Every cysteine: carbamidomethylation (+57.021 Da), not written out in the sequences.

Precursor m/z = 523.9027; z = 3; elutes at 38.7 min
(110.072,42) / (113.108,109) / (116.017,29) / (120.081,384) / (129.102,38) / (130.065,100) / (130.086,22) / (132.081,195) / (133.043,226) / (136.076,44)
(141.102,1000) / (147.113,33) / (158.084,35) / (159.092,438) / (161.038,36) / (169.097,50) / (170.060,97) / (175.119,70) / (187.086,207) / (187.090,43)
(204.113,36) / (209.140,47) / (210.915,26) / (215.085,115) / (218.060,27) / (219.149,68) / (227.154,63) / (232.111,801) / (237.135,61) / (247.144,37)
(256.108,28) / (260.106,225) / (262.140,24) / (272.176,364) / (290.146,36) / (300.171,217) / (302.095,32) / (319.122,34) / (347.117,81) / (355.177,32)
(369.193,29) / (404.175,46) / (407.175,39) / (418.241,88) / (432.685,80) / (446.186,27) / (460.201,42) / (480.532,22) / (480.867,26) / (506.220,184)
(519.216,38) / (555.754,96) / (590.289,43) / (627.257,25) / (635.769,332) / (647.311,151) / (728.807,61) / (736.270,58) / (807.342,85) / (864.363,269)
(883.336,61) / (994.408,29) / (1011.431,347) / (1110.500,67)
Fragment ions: 147.113 = y1+ | 262.140 = y2+ | 418.241 = y3+ | 590.289 = y5+ | 647.311 = y6+ | 807.342 = y7+ | 404.175 = y7++ | 864.363 = y8+ | 432.685 = y8++ | 1011.431 = y9+ | 506.220 = y9++ | 1110.500 = y10+ | 555.754 = y10++ | 635.769 = y11++ | 728.807 = y12++ | 300.171 = b2+ | 460.201 = b3+ | 129.102 = y1-H2O+ | 130.086 = y1-NH3+ | 994.408 = y9-NH3+ | 627.257 = y11-NH3++ | 272.176 = a2+ | 218.060 = internal-GC | 219.149 = internal-VF-CO | 232.111 = internal-CV-CO | 247.144 = internal-VF | 260.106 = internal-CV | 319.122 = internal-WC-CO | 347.117 = internal-WC | 407.175 = internal-CVF | 446.186 = internal-WCV | 120.081 = imm F | 133.043 = imm C(cam) | 159.092 = imm W
First choice: LWCVFGCGGDRDK (very strong, 99%)
Modified residues: only the fixed ones | Error: -0.1 ppm | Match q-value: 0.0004 | From protein: UDP-N-acetylmuramoyl-L-alanyl-D-glutamate--2,6-diaminopimelate ligase (murE, Q8X9Z2) | Organism: Escherichia coli | Precursor neutral mass: 1568.686 Da | Residues whose order the peaks leave open: G9-D10

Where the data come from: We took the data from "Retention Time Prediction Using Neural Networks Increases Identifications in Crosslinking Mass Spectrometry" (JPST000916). Species sampled: Escherichia coli. Experimental condition: strain: K-12 BW25113; material: cell lysate (soluble high molecular weight proteome); treatment: crosslinked with disuccinimidyl suberate; extract: SEC fractions pooled, SCX and hSAX fractionation; fraction: SCX 18, hSAX 10. Enzyme: trypsin. The measurements were made on Q Exactive.